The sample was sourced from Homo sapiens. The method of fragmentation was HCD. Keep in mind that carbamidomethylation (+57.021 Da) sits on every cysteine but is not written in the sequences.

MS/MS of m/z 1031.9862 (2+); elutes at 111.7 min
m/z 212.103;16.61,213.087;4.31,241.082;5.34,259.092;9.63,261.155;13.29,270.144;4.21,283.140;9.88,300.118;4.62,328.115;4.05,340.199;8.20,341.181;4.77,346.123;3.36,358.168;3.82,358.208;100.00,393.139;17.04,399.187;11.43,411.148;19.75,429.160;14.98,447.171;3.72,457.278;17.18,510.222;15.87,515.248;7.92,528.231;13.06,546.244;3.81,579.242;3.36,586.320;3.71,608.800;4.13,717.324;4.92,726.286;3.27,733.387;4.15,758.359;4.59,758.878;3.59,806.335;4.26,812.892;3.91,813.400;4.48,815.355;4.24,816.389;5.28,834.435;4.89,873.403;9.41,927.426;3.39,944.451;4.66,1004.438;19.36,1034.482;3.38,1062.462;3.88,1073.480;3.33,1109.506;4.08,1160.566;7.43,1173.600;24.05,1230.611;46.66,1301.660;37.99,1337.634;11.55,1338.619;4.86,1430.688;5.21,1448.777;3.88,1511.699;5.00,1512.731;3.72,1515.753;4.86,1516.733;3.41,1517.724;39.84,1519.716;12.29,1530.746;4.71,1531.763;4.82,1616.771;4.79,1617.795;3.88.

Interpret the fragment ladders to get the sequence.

Converting the precursor at m/z 1031.9862 (2+) to neutral mass gives 2061.958 Da.

Start at 19.018 (water plus a proton) and follow the y series from the C-terminus:
y2 261.155: +242.137 = a gap, perhaps E + L/I, or K + N
y3 358.208: +97.053 = P
y4 457.278: +99.070 = V
y5 586.320: +129.042 = E
y6 733.387: +147.067 = F
y7 834.435: +101.048 = T
y? 1173.600: +339.165 = an unread stretch
y? 1230.611: +57.011 = G
y? 1301.660: +71.049 = A
y? 1430.688: +129.028 = E
y? 1517.724: +87.036 = S
Step from the last y ion to MH+: 545.24 = an unread stretch

b ions: N-terminus first, starting mass one proton (1.007):
b2 259.092: +258.085 = a gap consistent with E + E
b3 346.123: +87.031 = S
b4 447.171: +101.048 = T
b5 546.244: +99.073 = V

Together the steps give {258.085}STVSEAG{339.165}TFEVP{242.137}, with each open stretch written as its mass.

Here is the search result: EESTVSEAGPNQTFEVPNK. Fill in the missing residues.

Gap 258.085 -> EE (258.085)
Gap 339.165 -> PNQ (339.154)
Gap 242.137 -> NK (242.138)
The peptide's calculated mass is 2061.949 Da.

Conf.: 0.99
Fragment matches: {"y2": 261.155, "y3": 358.208, "y4": 457.278, "y5": 586.320, "y6": 733.387, "y7": 834.435, "y10": 1173.600, "y11": 1230.611, "y12": 1301.660, "y13": 1430.688, "y14": 1517.724, "b2": 259.092, "b3": 346.123, "b4": 447.171, "b5": 546.244, "y3-H2O": 340.199, "y3-NH3": 341.181, "b2-H2O": 241.082, "b3-H2O": 328.115, "b4-H2O": 429.160, "b5-H2O": 528.231, "internal PN": 212.103, "internal PNQTFE": 717.324}